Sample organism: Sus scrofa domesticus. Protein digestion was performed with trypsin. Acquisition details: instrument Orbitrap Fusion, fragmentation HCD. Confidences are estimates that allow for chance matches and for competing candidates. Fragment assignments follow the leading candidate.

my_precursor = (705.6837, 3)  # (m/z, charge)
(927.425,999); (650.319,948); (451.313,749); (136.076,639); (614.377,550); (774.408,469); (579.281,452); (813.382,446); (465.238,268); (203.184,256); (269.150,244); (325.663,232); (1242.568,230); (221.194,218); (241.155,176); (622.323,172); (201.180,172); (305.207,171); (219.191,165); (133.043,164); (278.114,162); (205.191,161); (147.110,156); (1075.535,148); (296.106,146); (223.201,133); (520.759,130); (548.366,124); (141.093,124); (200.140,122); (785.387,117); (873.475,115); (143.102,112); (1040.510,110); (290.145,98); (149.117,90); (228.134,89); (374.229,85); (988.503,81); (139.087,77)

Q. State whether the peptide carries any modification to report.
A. Yes, modified as follows: an iTRAQ 8-plex tag on the N-terminus, carbamidomethylation on C1, carbamidomethylation on C10 and an iTRAQ 8-plex tag on K12.

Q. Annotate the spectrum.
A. {"451.313": "y1", "614.377": "y2", "774.408": "y3", "873.475": "y4", "988.503": "y5", "1075.535": "y6", "465.238": "b1", "579.281": "b2", "650.319": "b3", "813.382": "b4", "927.425": "b5", "1040.510": "b6", "1242.568": "b8", "622.323": "a3", "785.387": "a4", "200.140": "internal NI-CO", "228.134": "internal NI", "278.114": "internal YN", "133.043": "imm. C(cam)", "136.076": "imm. Y"}

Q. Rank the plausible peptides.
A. (itraq8)-C(cam)NAYNISDVC(cam)YK(itraq8)
Estimated probability: 99%

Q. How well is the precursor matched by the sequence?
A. Against the calculated m/z of 705.6868, the error is -4.4 ppm.